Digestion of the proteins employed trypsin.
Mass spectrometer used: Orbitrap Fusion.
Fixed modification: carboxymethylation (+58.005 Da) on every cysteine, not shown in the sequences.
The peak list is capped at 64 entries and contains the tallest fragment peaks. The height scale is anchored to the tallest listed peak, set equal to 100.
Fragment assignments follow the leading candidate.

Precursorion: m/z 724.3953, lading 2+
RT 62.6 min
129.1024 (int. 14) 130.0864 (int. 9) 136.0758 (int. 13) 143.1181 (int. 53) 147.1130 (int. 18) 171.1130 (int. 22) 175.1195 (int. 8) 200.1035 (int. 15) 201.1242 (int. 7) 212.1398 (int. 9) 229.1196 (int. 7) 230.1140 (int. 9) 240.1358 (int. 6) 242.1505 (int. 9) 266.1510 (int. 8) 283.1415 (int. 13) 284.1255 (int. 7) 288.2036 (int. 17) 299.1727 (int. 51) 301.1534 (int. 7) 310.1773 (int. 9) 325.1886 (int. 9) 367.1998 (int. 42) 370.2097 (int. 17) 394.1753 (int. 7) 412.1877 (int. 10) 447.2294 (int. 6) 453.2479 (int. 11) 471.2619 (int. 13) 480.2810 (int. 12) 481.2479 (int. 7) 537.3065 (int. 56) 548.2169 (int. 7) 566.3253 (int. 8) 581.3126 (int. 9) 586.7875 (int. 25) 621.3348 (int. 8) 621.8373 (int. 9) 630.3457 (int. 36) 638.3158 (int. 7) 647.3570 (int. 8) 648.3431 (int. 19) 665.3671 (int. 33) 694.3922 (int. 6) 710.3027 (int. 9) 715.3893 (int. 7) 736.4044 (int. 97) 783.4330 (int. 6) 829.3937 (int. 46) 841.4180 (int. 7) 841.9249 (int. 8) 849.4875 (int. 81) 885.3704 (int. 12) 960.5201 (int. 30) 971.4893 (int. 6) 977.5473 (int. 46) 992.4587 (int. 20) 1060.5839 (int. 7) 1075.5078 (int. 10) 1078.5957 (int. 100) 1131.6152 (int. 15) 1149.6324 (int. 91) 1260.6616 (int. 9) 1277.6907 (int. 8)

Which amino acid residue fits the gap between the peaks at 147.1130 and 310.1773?
The two peaks differ by 163.0643; this matches tyrosine (Y), residue mass 163.0633.

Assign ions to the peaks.
147.1130 [y1 +K]; 310.1773 [y2 +Y]; 367.1998 [y3 +G]; 480.2810 [y4 +L]; 537.3065 [y5 +G]; 665.3671 [y6 +Q]; 736.4044 [y7 +A]; 849.4875 [y8 +L]; 977.5473 [y9 +Q]; 1078.5957 [y10 +T]; 1149.6324 [y11 +A]; 1277.6907 [y12 +Q]; 171.1130 [b2 +GL]; 299.1727 [b3 +Q]; 370.2097 [b4 +A]; 471.2619 [b5 +T]; 783.4330 [b8 +QLA]; 129.1024 [y1-H2O]; 130.0864 [y1-NH3]; 648.3431 [y6-NH3]; 960.5201 [y9-NH3]; 1060.5839 [y10-H2O]; 1131.6152 [y11-H2O]; 1260.6616 [y12-NH3]; 630.3457 [y12-H2O 2+]; 453.2479 [b5-H2O]; 581.3126 [b6-H2O]; 694.3922 [b7-H2O]; 143.1181 [a2]; 200.1035 [internal-QA]; 230.1140 [internal-TQ]; 242.1505 [internal-LQ]; 283.1415 [internal-QAT-H2O]; 301.1534 [internal-QAT]; 136.0758 [immonium Y]

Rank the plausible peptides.
GLQATQLAQGLGYK
Match probability: 0.99

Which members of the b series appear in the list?
b2, b3, b4, b5 and b8.

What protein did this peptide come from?
Rhodanese domain-containing protein (A0A8D0NGJ4), residues 129 to 142; the same sequence is also encoded elsewhere (other genes: 3).

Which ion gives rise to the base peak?
Peak at m/z 1078.5957, assigned y10: the last 10 residues (TQLAQGLGYK), charge 1+.

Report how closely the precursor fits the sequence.
Theoretical m/z = 724.3988, thus error = -4.9 ppm.